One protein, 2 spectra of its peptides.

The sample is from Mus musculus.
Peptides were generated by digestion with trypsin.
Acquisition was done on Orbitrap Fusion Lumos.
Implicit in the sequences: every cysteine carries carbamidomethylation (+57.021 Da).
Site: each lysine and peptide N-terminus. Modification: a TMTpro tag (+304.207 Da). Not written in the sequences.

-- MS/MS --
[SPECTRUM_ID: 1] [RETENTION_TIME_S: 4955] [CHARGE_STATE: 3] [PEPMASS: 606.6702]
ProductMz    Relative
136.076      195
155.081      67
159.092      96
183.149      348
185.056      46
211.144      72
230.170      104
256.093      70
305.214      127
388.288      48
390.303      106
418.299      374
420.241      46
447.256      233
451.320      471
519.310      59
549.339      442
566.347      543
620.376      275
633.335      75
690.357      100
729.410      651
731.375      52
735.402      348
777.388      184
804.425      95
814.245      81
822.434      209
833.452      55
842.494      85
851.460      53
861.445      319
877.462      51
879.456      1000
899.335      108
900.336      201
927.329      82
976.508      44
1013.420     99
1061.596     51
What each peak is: y1 +K 451.320, y2 +D 566.347, y3 +Y 729.410, y4 +I 842.494, b1 +I 418.299, b2 +M 549.339, b3 +A 620.376, b4 +D 735.402, b5 +S 822.434, b6 +G 879.456, b7 +P 976.508, b5-H2O 804.425, b6-H2O 861.445, a1 390.303, a6 851.460, int(GP) 155.081, int(PI-CO) 183.149, int(PI) 211.144, imm Y 136.076, cleaved tag 305.214
Proposed peptides:
1) IMADSGPIYDK (0.99)

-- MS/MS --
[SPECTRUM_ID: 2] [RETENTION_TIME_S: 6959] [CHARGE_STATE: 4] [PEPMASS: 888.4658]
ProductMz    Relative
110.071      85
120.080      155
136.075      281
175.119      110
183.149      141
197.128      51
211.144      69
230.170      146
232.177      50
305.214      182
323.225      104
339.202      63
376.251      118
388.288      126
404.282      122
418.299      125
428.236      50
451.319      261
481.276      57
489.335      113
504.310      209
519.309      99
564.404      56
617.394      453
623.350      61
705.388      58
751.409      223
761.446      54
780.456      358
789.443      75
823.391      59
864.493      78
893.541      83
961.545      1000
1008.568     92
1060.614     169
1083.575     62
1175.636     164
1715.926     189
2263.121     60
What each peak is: y1 +R 175.119, y5 623.350, y6 +Q 751.409, y7 +I 864.493, y8 +P 961.545, y8^2 481.276, y9 +V 1060.614, y10 +D 1175.636, b1 +A 376.251, b2 +Q 504.310, b3 +L 617.394, b4 +Y 780.456, b5 +I 893.541, b6 +D 1008.568, b9 +CDK 1715.926, b14 2263.121, int(PI-CO) 183.149, int(VP) 197.128, int(PI) 211.144, int(PIQ) 339.202, int(DCDK) 823.391, imm F 120.080, imm Y 136.075, cleaved tag 305.214
Proposed peptides:
1) AQLYIDCDKMESAELDVPIQSIFTR (0.99)

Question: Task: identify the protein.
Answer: Thrombospondin-1 (Thbs1, P35441).

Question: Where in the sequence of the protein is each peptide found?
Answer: AQLYIDCDKMESAELDVPIQSIFTR (165-189), IMADSGPIYDK (1131-1141).

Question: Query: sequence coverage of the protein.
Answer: Of the 1170 residues in the protein, the peptides cover 36, or 3%.